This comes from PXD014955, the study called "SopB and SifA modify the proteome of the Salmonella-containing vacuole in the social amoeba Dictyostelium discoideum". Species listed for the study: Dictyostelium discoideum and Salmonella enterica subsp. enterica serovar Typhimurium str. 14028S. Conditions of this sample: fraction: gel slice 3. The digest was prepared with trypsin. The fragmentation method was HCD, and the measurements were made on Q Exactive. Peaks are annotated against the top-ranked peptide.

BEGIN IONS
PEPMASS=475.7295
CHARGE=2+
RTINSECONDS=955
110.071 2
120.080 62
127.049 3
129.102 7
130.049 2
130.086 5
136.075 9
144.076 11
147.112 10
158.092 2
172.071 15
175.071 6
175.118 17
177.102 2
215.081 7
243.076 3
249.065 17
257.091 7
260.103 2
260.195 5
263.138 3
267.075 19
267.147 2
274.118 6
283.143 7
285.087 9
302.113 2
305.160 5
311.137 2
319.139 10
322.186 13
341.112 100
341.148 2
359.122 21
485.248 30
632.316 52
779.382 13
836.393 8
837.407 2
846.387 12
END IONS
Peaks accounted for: y1 175.118; y2 322.186; y3 485.248; y4 632.316; y5 779.382; b2 172.071; b3 319.139; y1-NH3 158.092; y2-NH3 305.160; b3-NH3 302.113; a2 144.076; internal FY-CO 283.143; internal FY 311.137; Imm-F 120.080; Imm-Y 136.075
Suggested sequence: NGFFYFR
Estimated probability: 0.99
Runners-up: nothing close
Calculated mass: 949.4446 Da; Error: -0.2 ppm; Backbone bonds with an ion: 5 of 6; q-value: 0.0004